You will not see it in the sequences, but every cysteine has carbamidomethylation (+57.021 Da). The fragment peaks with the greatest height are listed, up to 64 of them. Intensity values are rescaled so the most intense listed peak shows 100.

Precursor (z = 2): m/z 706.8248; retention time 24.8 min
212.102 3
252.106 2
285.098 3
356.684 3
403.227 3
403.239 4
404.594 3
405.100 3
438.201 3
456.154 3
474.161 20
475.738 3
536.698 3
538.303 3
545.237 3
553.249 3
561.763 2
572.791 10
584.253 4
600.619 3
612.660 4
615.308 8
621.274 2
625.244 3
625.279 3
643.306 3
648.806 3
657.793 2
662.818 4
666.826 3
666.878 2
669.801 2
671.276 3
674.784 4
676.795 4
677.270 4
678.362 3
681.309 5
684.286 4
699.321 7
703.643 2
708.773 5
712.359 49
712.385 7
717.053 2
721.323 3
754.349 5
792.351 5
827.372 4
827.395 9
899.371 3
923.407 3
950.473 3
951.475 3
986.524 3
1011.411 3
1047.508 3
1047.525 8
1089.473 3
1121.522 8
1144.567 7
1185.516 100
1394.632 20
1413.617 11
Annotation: y3 403.227, y5 615.308, y6 712.359, y6++ 356.684, y7 827.395, y10 1185.516, y10-CH4SO 1121.522, y10-H2O++ 584.253, PN internal 212.102, PNM(+15.99)D internal 474.161
Rank 1: QVPNM(+15.99)DPPDVER (prob. 0.90)
PTMs: oxidation on M5
Theoretical neutral mass: 1411.6402 Da
Precursor error: -3.6 ppm
Bonds covered: 5 of 11
Neutral mass: 1411.635 Da
Order not shown by the fragments: Q1-V2, P3-M5, P8-D9, V10-R12

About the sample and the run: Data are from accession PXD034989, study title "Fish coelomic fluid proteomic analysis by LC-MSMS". Proteolysis was carried out with trypsin. MS instrument: timsTOF Pro.